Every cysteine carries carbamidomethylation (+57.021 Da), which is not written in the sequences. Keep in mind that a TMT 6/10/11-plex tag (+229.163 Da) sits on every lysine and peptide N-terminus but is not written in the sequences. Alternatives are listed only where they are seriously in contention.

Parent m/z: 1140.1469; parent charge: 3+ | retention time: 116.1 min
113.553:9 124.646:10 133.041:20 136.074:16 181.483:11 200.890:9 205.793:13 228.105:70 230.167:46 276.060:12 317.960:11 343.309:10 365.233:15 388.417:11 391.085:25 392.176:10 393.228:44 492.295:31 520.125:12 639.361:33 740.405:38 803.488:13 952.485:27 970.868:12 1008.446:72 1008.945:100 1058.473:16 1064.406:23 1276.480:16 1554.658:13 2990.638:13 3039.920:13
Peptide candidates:
1. YVFTPDGNCNREAFDVYLDICDDEDF (0.60)
Neutral mass: 3417.419 Da
Fragment ions:
b15++ isotope	1008.945
b15++	1008.446
whole tag	230.167
b1	393.228
b4	740.405
b3	639.361
b2	492.295
b6	952.485
int. CDD	391.085
immonium C(cam)	133.041
immonium Y	136.074
a1	365.233
int. CDDE	520.125
int. YLD	392.176

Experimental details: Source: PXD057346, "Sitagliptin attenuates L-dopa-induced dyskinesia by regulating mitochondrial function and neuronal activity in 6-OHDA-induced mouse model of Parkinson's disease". The sample comes from Mus musculus. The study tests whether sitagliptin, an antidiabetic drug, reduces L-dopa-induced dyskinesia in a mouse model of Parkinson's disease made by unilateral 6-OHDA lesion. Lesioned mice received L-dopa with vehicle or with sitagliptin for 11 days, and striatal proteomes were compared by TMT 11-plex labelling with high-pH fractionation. The protein sample was treated with trypsin for digestion. Instrument and fragmentation method: Orbitrap Exploris 240, HCD.